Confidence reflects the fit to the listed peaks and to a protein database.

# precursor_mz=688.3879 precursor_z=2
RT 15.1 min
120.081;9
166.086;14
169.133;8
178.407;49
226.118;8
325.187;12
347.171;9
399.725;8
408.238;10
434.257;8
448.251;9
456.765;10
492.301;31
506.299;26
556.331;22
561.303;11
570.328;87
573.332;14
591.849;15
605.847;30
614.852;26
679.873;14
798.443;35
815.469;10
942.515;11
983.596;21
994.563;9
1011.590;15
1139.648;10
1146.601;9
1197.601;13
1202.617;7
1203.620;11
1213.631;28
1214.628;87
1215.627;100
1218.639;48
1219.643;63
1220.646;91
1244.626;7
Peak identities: {"166.09": "y1 +F", "561.30": "y5", "942.52": "y8 +RPQ", "434.26": "b1 +[TMTpro]-E", "815.47": "b4 +RPQ", "408.24": "b4²⁺", "456.77": "b5²⁺ +P", "1011.59": "b6 +V", "506.30": "b6²⁺", "1139.65": "b7 +Q", "570.33": "b7²⁺", "605.85": "b8²⁺ +A", "347.17": "y3-H2O", "573.33": "b2-NH3", "798.44": "b4-NH3", "399.73": "b4-NH3²⁺", "448.25": "b5-NH3²⁺", "994.56": "b6-NH3", "983.60": "a6", "679.87": "prec-NH3²⁺", "325.19": "internal-QPV", "120.08": "immonium F"}
Matches:
1. [TMTpro]-ERPQPVQAF: 99%
Calculated mass: 1374.7580 Da; Precursor mass error: +2.3 ppm; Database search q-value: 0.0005; Precursor neutral mass: 1374.761 Da; Peptide ends: one end was not made by the enzyme; Order not fixed by the main ion series: R2-Q4

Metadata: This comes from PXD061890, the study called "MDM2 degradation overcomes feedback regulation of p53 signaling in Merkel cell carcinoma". Biological source: Homo sapiens. Peptides were produced with trypsin as the protease. Fragmentation: HCD; instrument: Orbitrap Fusion Lumos.